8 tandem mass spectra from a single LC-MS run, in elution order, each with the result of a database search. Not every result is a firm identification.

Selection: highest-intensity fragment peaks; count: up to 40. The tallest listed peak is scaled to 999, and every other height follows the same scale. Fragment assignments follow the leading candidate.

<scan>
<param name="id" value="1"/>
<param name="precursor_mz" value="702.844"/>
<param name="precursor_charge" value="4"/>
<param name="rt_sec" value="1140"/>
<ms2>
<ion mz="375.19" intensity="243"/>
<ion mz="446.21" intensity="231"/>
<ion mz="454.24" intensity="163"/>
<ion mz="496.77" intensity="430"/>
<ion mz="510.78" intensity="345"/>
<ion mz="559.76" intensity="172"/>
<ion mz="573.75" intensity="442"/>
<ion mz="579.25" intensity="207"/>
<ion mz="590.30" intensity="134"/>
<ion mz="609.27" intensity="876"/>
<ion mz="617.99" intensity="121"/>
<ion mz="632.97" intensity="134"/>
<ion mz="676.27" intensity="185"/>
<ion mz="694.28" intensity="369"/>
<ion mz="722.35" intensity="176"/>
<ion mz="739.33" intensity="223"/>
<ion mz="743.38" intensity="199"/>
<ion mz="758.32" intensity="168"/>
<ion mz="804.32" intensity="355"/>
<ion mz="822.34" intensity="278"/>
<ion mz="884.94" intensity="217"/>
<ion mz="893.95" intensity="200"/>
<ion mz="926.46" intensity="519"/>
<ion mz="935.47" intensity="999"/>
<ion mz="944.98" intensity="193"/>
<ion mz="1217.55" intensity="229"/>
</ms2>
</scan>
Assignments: y3-H2O 446.21, b8 2+ 454.24, b9 2+ 510.78, y4 579.25, y5-H2O 676.27, y5 694.28, y6-H2O 804.32, y6 822.34, b16-H2O 2+ 884.94, b16 2+ 893.95, b17-H2O 2+ 935.47
Peptide candidates:
* IGLKHEDNIQPTHTTTTVQDDAW(+31.99)R (confidence 35%)

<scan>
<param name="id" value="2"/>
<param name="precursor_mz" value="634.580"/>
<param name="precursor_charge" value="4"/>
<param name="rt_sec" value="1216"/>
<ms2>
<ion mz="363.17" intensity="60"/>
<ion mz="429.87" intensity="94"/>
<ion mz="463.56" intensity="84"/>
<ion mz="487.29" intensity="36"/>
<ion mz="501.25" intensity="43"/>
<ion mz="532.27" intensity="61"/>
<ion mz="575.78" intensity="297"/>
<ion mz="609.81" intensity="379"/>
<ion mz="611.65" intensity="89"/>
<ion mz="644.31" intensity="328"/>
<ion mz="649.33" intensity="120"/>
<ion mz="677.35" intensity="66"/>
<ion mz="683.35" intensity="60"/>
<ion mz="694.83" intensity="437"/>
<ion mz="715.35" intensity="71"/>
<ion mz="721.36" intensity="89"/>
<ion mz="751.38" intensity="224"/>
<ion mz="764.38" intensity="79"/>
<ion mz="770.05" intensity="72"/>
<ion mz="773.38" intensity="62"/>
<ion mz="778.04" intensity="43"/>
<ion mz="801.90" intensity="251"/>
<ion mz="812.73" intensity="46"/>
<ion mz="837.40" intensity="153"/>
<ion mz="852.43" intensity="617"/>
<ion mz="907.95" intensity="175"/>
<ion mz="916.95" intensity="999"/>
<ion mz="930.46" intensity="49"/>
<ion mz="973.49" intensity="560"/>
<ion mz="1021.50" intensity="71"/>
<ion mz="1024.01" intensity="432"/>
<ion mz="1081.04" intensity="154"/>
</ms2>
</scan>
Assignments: FNT internal 363.17, y12 3+ 429.87, y13 3+ 463.56, y14 3+ 501.25, y10 2+ 532.27, y11 2+ 575.78, y22 4+ 609.81, y12 2+ 644.31, y18 3+ 649.33, y13 2+ 694.83, y14 2+ 751.38, y21 3+ 770.05, y15 2+ 801.90, y16 2+ 852.43, y17-H2O 2+ 907.95, y17 2+ 916.95, y18 2+ 973.49, y19 2+ 1024.01, y20 2+ 1081.04
Peptide candidates:
* VKFNTLETTLTHSSGP(+15.99)ASYGRPR (confidence 60%)
* VKFNTLETTLTHSSGPASYGRP(+15.99)R (confidence 10%)

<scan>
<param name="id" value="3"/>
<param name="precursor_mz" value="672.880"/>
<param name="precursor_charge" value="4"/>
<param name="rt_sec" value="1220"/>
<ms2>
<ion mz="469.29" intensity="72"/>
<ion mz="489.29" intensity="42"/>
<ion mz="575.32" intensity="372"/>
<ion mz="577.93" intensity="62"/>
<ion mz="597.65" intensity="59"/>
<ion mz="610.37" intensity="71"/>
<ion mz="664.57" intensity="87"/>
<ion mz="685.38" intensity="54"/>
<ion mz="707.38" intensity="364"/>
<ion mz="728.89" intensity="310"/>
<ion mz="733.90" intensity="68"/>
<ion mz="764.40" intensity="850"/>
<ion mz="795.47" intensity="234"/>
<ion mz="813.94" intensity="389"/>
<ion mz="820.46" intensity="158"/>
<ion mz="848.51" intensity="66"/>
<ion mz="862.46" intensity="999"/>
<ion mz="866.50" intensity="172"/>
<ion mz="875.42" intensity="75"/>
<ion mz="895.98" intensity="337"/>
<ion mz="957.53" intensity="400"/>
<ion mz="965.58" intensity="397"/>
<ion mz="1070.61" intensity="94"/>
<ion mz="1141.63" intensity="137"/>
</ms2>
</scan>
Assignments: y16 3+ 575.32, y6 707.38, y13 2+ 728.89, y14 2+ 764.40, y15 2+ 813.94, y7 820.46, b9-H2O 848.51, y16 2+ 862.46, b9 866.50, y8 957.53, b10 965.58, y9 1070.61
Peptide candidates:
* VAGKPKPTSVPVASGNQLHIGNYVVR (confidence 90%)
Modified residues: none; Elemental formula: C120H198N36O34; Cleavages seen: 9 of 25; Protein: Aspartyl protease AED3 (AED3, O04496)

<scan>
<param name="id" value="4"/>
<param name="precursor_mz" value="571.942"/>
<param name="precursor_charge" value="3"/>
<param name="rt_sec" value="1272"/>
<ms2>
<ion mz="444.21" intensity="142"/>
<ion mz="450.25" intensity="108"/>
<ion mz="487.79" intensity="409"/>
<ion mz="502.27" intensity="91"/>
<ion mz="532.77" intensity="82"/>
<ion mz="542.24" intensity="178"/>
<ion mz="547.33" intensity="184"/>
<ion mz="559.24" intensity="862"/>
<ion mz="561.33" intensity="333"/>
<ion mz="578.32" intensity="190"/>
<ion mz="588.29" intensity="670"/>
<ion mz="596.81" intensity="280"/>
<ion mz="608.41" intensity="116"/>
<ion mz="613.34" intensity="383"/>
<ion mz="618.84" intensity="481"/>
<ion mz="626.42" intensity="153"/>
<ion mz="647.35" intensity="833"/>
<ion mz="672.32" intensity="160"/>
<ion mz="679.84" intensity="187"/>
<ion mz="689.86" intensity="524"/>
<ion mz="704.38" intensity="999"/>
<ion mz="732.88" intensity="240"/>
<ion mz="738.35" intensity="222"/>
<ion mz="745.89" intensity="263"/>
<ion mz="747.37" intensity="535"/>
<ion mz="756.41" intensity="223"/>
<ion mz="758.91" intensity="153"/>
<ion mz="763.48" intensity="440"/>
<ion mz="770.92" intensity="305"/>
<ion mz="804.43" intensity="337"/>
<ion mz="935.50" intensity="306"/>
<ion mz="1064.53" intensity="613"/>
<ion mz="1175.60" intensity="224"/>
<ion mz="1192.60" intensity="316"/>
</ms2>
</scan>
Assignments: SVQE internal 444.21, y3 450.25, y8 2+ 532.77, y4-NH3 561.33, y9-NH3 2+ 588.29, y9 2+ 596.81, y11 2+ 689.86, y12 2+ 747.37, y7 935.50, y8 1064.53, y9 1192.60
Peptide candidates:
* GYDSVQEEDLKQFR (confidence 90%)
Modified residues: none; Elemental formula: C74H112N20O27; Cleavages seen: 6 of 13; Protein: Transketolase-1, chloroplastic (TKL-1, Q8RWV0)

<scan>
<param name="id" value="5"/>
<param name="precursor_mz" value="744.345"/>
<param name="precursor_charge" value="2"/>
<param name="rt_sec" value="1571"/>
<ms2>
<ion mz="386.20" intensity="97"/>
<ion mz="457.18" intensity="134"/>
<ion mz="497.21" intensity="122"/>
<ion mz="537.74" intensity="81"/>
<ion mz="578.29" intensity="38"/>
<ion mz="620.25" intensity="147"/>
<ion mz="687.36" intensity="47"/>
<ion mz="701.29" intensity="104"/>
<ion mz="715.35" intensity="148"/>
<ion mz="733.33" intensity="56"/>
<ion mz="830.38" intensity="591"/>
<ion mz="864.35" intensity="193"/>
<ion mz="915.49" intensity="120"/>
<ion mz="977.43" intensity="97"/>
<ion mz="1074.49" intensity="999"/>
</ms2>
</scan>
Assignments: GFHD internal 457.18, y4 497.21, y9 2+ 537.74, PLYGF internal 578.29, y6 701.29, PLYGFH internal 715.35, y7 864.35, y8 977.43, y9 1074.49
Peptide candidates:
* EGNLPLYGFHDPE (confidence 90%)
Modified residues: none; Elemental formula: C68H94N16O22; Cleavages seen: 5 of 12; Protein: 6-phosphogluconate dehydrogenase, decarboxylating 2 (PGD2, Q9FWA3)

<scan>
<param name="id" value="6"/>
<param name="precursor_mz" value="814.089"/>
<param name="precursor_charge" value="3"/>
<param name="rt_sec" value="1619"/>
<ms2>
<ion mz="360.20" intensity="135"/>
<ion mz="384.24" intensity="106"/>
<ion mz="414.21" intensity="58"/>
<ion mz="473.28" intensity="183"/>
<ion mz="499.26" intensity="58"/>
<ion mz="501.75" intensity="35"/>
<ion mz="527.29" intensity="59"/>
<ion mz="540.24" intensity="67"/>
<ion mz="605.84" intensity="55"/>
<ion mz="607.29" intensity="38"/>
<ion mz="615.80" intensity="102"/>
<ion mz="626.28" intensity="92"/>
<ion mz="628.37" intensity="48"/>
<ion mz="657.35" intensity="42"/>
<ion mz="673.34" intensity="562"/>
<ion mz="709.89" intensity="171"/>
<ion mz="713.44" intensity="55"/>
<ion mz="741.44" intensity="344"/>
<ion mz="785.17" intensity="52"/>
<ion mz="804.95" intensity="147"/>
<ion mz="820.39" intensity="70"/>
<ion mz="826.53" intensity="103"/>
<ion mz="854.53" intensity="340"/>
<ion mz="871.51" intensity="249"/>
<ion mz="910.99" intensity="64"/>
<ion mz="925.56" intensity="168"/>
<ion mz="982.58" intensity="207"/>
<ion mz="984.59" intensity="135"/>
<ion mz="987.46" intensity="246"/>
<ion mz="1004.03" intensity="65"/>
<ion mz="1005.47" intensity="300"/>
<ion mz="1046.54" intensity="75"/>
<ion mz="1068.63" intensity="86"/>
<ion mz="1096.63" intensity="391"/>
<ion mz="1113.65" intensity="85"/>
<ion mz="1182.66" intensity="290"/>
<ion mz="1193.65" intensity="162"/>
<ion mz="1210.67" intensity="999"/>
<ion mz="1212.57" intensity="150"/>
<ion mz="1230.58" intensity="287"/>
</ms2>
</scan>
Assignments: y3 360.20, b3 384.24, y4 473.28, PQGQE internal 540.24, b11 2+ 605.84, y10-NH3 2+ 607.29, y10 2+ 615.80, b5 628.37, b13-NH3 2+ 709.89, b6 741.44, y6 820.39, a7 826.53, b7 854.53, b8 925.56, b9 982.58, y8-H2O 987.46, y8 1005.47, a10 1068.63, b10 1096.63, b11-NH3 1193.65, b11 1210.67, y10-H2O 1212.57, y10 1230.58
Peptide candidates:
* NLRPFLIAGNNPQGQEW(+31.99)LQGR (confidence 85%)
Modified residues: dioxidation on W17; Elemental formula: C107H166N34O32; Cleavages seen: 12 of 20; Protein: 12S seed storage protein CRB (CRB, P15456)

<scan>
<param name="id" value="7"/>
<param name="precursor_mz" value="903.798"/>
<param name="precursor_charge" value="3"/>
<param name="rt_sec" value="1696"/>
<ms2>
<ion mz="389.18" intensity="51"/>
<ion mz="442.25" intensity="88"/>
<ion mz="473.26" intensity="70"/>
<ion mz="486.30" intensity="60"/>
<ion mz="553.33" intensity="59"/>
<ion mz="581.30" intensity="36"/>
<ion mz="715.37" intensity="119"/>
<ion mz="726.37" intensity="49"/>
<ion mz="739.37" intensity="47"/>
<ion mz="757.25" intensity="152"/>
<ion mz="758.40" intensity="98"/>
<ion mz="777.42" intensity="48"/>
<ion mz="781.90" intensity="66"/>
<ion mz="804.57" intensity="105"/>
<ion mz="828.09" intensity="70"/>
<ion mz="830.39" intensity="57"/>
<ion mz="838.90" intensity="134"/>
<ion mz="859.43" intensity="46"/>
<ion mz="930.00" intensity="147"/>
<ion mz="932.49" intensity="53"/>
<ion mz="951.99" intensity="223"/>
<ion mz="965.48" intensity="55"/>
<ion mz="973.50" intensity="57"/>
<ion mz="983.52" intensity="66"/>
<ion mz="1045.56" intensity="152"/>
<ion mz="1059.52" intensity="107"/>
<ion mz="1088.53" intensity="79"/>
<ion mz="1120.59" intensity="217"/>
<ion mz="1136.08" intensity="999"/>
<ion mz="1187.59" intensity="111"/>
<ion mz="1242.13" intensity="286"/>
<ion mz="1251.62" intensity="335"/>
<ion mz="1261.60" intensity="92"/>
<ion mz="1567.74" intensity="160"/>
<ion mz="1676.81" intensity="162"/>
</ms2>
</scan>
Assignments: y24 3+ 828.09, y16-NH3 2+ 830.39, y16 2+ 838.90, y18 2+ 951.99, y9-H2O 973.50, y11-NH3 1088.53, y22 2+ 1136.08, b12-H2O 1187.59, y16 1676.81
Peptide candidates:
* NLPNPDGVLIN(+0.98)GRGWGGNTFTVQPGK (confidence 35%)
* NLPNPDGVLINGRGWGGN(+0.98)TFTVQPGK (confidence 10%)
* NLPNPDGVLINGRGWGGNTFTVQ(+0.98)PGK (confidence 10%)

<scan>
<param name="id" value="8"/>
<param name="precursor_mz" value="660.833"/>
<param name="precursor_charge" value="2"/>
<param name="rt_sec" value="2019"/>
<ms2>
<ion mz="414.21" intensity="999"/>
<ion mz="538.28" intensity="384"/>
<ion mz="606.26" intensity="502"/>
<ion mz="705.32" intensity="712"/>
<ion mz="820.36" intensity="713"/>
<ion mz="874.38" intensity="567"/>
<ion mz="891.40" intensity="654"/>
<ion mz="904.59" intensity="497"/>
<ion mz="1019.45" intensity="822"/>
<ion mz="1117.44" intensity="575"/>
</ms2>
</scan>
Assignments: b3 414.21, b6 705.32, b7 820.36, b8-NH3 874.38, b8 891.40, b9 1019.45
Peptide candidates:
* NLWSGFDAQVIA (confidence 80%)

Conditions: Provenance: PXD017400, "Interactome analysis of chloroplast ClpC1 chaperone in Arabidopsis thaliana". Organism of origin: Arabidopsis thaliana. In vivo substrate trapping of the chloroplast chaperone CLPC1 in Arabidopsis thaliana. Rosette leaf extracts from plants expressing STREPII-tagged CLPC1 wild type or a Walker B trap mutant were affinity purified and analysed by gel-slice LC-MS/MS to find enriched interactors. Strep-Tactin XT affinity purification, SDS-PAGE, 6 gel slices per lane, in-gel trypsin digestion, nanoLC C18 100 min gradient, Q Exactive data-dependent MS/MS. The sample: material: rosette leaf, StrepTactin affinity eluate. Cleavage enzyme: trypsin. Source instrument: Q Exactive.